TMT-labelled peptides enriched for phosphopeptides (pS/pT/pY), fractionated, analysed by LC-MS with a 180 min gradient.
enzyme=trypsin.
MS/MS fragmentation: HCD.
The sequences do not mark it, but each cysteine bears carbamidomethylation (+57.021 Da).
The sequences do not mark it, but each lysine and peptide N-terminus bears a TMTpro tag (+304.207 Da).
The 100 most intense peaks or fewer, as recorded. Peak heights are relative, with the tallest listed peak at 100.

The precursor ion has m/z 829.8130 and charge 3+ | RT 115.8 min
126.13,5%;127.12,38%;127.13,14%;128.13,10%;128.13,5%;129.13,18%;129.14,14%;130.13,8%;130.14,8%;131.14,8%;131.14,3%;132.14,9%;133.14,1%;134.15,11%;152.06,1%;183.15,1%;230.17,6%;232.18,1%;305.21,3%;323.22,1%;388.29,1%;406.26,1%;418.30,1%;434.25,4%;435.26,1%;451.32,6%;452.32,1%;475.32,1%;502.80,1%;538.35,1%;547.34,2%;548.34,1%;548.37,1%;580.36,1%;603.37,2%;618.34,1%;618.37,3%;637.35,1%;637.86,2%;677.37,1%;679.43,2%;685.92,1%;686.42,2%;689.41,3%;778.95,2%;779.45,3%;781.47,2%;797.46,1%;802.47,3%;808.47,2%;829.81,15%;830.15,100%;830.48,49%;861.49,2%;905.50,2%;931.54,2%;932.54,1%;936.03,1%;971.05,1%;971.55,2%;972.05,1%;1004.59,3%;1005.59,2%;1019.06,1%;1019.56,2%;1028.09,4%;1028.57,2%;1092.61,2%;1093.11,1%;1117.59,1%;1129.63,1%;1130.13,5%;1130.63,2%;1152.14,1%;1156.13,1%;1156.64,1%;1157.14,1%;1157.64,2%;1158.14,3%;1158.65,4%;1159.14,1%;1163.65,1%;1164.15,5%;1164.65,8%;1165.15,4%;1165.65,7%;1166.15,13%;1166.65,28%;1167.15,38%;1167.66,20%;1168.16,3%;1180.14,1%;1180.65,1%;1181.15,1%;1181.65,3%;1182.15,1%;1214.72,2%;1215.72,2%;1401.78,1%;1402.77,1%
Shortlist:
- EIAALEGERPLPVEVEK: near certain
PTMs: only the fixed ones
Chemical formula: C99[13C]14H189N23[15N]4O34
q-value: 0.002
Measured neutral mass: 2486.417 Da
Assignments:
127.12: tag reporter
129.13: tag reporter
829.81: precursor+++
129.14: tag reporter
127.13: tag reporter
134.15: tag reporter
128.13: tag reporter
132.14: tag reporter
130.14: tag reporter
131.14: tag reporter
130.13: tag reporter
451.32: y1
128.13: tag reporter
126.13: tag reporter
434.25: b1
779.45: y11++ isotope
131.14: tag reporter
305.21: cleaved tag
618.37: b3
1004.59: y6
689.41: b4
547.34: b2
778.95: y11++
931.54: b6
971.55: y15++ isotope
1005.59: y6 isotope
679.43: y3
1019.56: b16++ isotope
637.86: b9++ isotope
1214.72: y8
808.47: y4
1215.72: y8 isotope
637.35: b9++
580.36: y2
452.32: y1 isotope
932.54: b6 isotope
1019.06: b16++
971.05: y15++
435.26: b1 isotope
133.14: tag reporter
548.34: b2 isotope
406.26: a1
1117.59: b8
677.37: b10-NH3++
685.92: y9++
972.05: y15++ 2nd isotope
502.80: y6++